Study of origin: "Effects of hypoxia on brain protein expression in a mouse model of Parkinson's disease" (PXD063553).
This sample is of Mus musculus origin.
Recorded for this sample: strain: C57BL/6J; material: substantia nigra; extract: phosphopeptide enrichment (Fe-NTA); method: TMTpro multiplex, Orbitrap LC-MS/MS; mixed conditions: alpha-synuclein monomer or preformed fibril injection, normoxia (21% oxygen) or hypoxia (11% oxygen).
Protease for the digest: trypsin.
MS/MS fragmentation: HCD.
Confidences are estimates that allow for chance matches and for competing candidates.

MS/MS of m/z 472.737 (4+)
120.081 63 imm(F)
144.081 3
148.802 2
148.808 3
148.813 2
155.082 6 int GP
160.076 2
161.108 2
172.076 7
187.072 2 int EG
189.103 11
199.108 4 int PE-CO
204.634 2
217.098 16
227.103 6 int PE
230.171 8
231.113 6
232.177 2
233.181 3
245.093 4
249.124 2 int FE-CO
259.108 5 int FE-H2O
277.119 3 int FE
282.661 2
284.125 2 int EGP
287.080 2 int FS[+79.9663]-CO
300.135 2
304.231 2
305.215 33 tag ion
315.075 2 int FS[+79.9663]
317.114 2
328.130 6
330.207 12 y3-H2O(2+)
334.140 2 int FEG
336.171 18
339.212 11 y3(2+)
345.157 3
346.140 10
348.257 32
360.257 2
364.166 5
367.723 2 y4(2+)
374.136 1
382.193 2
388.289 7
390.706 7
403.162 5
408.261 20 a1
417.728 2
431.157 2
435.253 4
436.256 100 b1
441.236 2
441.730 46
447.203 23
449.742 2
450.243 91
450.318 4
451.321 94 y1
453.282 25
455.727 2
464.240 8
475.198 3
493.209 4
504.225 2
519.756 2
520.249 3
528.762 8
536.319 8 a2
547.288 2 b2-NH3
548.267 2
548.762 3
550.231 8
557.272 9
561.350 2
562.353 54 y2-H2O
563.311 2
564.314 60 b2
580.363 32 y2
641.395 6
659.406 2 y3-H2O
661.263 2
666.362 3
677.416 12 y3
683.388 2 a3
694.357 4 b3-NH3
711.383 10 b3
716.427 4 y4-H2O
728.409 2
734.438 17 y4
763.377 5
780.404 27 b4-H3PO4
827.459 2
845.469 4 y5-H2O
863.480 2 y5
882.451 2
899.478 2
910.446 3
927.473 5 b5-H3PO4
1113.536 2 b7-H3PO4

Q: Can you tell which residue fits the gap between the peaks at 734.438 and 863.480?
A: The two peaks differ by 129.042; this matches glutamate (E), residue mass 129.043.

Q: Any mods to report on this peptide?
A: Yes, it has a TMTpro tag on the N-terminus, phosphorylation on S4 and a TMTpro tag on K10.

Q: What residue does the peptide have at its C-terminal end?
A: K = lysine.

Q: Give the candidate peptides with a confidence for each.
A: [+304.2071]-MQFS[+79.9663]FEGPEK[+304.2071] 0.99

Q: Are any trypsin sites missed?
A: No, none.